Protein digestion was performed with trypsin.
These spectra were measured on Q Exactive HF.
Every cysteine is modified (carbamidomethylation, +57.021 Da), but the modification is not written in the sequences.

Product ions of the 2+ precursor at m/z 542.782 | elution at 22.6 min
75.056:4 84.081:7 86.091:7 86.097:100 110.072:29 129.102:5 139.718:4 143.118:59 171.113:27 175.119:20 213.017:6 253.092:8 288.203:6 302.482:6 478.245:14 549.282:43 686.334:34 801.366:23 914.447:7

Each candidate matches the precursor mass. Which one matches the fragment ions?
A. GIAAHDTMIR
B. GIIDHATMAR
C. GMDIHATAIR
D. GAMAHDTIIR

Which one? B, GIIDHATMAR.

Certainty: almost certain, 99%
Ion assignments: 86.097 [imm L/I] | 143.118 [a2] | 549.282 [y5] | 686.334 [y6] | 110.072 [imm H] | 171.113 [b2] | 801.366 [y7] | 175.119 [y1] | 478.245 [y4] | 253.092 [internal-DH] | 914.447 [y8]